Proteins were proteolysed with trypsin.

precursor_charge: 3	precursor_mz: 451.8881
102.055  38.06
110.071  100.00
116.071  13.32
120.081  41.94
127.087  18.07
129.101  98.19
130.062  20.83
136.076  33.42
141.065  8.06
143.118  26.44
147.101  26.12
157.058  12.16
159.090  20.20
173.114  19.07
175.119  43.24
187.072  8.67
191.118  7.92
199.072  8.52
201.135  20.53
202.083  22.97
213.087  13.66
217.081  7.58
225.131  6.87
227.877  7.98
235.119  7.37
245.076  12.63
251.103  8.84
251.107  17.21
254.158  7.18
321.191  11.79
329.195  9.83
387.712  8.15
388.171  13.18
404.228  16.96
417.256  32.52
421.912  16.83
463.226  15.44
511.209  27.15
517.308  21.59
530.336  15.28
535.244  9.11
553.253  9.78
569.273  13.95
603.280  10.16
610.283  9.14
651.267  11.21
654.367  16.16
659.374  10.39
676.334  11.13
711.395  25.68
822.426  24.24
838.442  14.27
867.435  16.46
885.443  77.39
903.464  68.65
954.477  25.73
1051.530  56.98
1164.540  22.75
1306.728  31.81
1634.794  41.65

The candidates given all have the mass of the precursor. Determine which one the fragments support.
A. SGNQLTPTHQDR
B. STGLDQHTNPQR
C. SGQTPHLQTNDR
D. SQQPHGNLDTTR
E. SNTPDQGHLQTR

SNTPDQGHLQTR, choice E. Compare the matched b and y ions: 1 for A, 1 for B, 1 for C, 1 for D and 8 for E.

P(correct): 99%
Matched peaks: 110.071 = immonium H, 1051.530 = y9, 175.119 = y1, 954.477 = y8, 711.395 = y6, 822.426 = y7-NH3, 202.083 = b2, 517.308 = y4, 404.228 = y3, 654.367 = y5